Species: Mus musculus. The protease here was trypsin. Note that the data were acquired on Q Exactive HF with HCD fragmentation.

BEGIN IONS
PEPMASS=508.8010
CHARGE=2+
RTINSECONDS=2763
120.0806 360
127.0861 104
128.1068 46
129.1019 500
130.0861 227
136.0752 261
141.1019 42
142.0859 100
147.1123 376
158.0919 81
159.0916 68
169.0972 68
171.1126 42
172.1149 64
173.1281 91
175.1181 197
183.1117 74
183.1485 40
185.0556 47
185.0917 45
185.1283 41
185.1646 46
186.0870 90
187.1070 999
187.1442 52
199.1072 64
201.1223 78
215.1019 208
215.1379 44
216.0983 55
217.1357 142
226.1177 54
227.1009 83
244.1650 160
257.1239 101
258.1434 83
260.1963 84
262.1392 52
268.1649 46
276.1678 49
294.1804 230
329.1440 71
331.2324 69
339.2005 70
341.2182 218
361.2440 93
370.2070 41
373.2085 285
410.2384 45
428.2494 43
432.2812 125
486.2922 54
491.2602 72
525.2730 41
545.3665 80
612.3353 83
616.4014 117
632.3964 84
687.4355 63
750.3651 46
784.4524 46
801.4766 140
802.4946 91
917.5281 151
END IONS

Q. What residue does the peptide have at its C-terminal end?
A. Lysine, K.

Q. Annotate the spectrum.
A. {"187.1070": "a2", "129.1019": "y1-18", "147.1123": "y1", "373.2085": "internal GLTT", "130.0861": "y1-17", "215.1019": "b2", "917.5281": "y9", "802.4946": "y8", "632.3964": "y6", "260.1963": "y2", "331.2324": "y3"}

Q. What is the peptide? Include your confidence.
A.
1) VN(deam)GLTTVALK 98%

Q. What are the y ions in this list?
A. y1, y2, y3, y6, y8 and y9.

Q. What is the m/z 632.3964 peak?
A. Peak at m/z 632.3964, assigned y6: the last 6 residues (TTVALK), charge 1+.

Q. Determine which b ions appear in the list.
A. b2.

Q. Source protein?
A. Transcriptional repressor p66 alpha (Gatad2a, Q8CHY6), residues 113 to 122.